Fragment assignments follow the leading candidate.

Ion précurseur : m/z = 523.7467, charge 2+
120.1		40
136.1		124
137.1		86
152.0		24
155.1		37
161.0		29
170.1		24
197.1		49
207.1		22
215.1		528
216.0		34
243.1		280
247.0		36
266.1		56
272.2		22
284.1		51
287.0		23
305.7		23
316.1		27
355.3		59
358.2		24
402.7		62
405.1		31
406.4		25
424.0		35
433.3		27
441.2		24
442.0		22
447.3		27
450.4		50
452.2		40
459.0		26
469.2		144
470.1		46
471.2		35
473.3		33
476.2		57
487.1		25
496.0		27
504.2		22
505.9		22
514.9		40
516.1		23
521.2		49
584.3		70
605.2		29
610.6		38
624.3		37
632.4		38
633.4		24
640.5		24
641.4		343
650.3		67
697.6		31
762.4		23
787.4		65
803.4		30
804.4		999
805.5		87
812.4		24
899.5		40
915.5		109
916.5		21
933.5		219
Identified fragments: 155.1 y(1) +K[Label:13C(6)15N(2)] | 355.3 y(3) +AE | 469.2 y(4) +N | 584.3 y(5) +D | 641.4 y(6) +G | 804.4 y(7) +Y | 933.5 y(8) +E | 243.1 b(2) +LE | 452.2 y(4)-17 | 624.3 y(6)-17 | 787.4 y(7)-17 | 915.5 y(8)-18 | 215.1 a(2) | 136.1 imm Y | 470.1 y(4) M+1 | 805.5 y(7) M+1
Putative IDs:
* LEYGDNAEK[Label:13C(6)15N(2)], very high
Mods: a heavy SILAC label on K9
Calculated mass: 1045.4808 Da
Error: -1.8 ppm
Explained intensity: 66%
Backbone bonds with an ion: 7 of 8
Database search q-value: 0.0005
Source protein: RNA transcription, translation and transport factor protein (RTRAF, Q9Y224)
Protein positions: 90-98
Organism: Homo sapiens
Precursor neutral mass: 1045.479 Da
Order taken from the database: A7-E8

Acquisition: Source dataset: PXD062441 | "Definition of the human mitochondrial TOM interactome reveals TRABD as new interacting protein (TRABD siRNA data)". Sample species: Homo sapiens. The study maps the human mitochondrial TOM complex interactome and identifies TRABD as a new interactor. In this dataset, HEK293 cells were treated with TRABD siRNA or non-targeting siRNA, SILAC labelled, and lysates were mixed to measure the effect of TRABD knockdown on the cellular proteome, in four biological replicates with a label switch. The sample: strain: HEK293 Flp-In T-REx; material: whole cell lysate; medium: SILAC DMEM high glucose with 10% dialyzed FBS; time: 72 h after siRNA transfection; silac mix: TRABD siRNA versus non-targeting siRNA. The proteins were cleaved with trypsin. Fragmentation: HCD; instrument: Orbitrap Ascend. Fragment m/z values are accurate only to about 0.5.